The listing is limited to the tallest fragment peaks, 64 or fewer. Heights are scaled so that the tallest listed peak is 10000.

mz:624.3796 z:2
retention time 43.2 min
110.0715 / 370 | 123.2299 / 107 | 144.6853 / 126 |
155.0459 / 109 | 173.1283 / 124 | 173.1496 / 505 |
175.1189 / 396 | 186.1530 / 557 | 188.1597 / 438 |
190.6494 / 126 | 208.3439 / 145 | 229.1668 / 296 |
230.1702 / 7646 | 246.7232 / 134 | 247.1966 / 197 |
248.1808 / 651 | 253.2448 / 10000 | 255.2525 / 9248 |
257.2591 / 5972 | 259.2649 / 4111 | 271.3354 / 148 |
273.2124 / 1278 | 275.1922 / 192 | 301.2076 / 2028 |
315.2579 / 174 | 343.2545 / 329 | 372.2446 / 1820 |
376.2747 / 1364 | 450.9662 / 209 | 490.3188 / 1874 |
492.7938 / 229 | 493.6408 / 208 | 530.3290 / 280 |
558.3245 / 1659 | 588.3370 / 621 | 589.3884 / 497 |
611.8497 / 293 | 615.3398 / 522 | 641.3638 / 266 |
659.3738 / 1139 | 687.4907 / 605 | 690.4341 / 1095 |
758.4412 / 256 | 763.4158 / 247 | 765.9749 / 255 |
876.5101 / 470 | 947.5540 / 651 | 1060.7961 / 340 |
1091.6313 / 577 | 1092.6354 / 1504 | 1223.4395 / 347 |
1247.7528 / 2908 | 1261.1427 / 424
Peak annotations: y1+ (376.27), y2+ (490.32), y3+ (589.39), y4+ (690.43), y5+ (876.51), y6+ (947.55), b1+ (301.21), b2+ (372.24), b3+ (558.32), b4+ (659.37), b5+ (758.44), b4-H2O+ (641.36), a1+ (273.21), a3+ (530.33), p+ (1247.75), tag ion (230.17)
Best match: [TMT6plex]-AAWTVNK[TMT6plex]
Confidence: confident, 99%
Chemical formula: C52[13C]8H96N12[15N]2O14
Calculated monoisotopic mass: 1246.7440 Da
Intensity explained: 38%
Backbone bonds with an ion: 6 of 6
Order not shown by the fragments: none

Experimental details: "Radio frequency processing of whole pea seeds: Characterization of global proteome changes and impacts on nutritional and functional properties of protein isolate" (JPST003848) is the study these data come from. Source organism: Lathyrus oleraceus subsp. oleraceus. Sample conditions: material: seed protein isolate. The sample was digested using trypsin. Instrument for these spectra: Q Exactive.